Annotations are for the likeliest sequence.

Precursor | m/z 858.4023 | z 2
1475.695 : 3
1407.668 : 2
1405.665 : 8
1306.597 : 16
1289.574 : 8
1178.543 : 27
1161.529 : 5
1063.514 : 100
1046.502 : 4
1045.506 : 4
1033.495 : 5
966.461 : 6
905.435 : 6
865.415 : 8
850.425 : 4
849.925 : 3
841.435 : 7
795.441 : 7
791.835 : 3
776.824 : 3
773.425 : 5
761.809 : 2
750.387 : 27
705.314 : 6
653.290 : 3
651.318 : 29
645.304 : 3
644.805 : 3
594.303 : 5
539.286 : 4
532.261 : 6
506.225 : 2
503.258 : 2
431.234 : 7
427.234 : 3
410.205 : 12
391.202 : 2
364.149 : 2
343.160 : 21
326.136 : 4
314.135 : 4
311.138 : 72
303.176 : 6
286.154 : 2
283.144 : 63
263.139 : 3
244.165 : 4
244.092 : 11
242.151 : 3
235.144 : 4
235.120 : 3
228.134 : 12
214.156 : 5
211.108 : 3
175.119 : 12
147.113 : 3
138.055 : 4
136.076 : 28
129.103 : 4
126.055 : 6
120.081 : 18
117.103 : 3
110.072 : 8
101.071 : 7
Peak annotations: 101.071 Imm-Q, 120.081 Imm-F, 136.076 Imm-Y, 175.119 y1, 228.134 int. VQ, 235.144 int. YV-CO, 244.092 int. QD, 263.139 int. YV, 283.144 a2, 286.154 y2-NH3, 303.176 y2, 311.138 b2, 314.135 int. DPT, 343.160 int. VQD, 410.205 b3, 431.234 y3, 506.225 int. YVQD, 532.261 y9++, 594.303 y4, 651.318 y5, 653.290 b5, 750.387 y6, 865.415 y7, 966.461 y8, 1045.506 y9-H2O, 1046.502 y9-H2O isotope, 1063.514 y9, 1178.543 y10, 1289.574 y11-NH3, 1306.597 y11, 1405.665 y12
Assignment: FYVQDPTDVGYQQR (confidence 99%)
Molecular formula: C77H110N20O25; Mass error: -2.9 ppm; Source protein: AAEL004856-PA (AaeL_AAEL004856, A0A1S4F8U2); Position in protein: 74-87

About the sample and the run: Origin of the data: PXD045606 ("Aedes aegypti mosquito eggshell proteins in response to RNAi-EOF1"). The analysed material came from Aedes aegypti aegypti. Sample details: material: eggshell from mature ovarian follicles; extract: 6 M guanidine hydrochloride extraction, gel band; time: 4 days after blood meal. Proteins were digested with trypsin. Tandem mass spectra were obtained on Q Exactive Plus.